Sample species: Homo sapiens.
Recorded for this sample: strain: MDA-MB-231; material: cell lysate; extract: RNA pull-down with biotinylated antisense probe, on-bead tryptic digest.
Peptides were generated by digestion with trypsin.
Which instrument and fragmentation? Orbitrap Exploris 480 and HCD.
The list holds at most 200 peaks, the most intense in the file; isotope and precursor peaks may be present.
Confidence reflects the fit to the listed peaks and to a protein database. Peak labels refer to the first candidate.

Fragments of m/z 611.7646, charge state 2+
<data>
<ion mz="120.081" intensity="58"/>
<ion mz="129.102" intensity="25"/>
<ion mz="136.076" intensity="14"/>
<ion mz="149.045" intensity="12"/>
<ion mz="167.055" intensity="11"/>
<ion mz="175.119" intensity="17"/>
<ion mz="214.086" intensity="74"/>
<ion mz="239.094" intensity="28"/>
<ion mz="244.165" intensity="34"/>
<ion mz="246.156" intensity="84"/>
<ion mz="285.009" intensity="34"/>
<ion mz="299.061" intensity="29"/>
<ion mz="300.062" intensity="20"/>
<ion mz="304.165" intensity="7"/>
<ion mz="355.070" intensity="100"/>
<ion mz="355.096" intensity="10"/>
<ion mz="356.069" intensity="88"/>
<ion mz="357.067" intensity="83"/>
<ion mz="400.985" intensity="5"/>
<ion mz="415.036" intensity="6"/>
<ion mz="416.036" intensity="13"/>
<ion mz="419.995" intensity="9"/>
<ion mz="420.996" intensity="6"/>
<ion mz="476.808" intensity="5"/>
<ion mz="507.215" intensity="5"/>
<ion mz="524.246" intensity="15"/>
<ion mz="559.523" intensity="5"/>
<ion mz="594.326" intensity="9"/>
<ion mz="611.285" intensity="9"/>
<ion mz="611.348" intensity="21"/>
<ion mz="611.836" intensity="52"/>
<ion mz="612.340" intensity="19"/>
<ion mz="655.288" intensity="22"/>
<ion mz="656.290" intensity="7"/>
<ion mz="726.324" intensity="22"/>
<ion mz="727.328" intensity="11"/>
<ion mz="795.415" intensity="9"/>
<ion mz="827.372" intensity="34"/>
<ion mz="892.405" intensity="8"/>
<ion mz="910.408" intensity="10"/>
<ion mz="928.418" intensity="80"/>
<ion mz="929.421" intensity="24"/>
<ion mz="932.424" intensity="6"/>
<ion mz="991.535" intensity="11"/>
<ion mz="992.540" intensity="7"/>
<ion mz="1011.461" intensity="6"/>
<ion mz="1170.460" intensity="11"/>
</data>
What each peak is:
* 175.119 = y1 +R
* 246.156 = y2 +A
* 524.246 = y4 +YD
* 655.288 = y5 +M
* 726.324 = y6 +A
* 827.372 = y7 +T
* 928.418 = y8 +T
* 507.215 = y4-NH3
* 910.408 = y8-H2O
* 1011.461 = y9-CH4SO
* 120.081 = Imm-F
* 136.076 = Imm-Y
* 656.290 = y5 isotope
* 727.328 = y6 isotope
* 929.421 = y8 isotope
Proposed sequence: FM[Oxidation]TTAMYDAR (prob. 0.99)
Precursor mass error: -1.0 ppm
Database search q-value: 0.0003
From protein: Regulator of nonsense transcripts 1 (UPF1, Q92900)
Residues: 940-949
Taxon: Homo sapiens
Neutral mass: 1221.515 Da
Residues whose order the peaks leave open: F1-M2, Y7-D8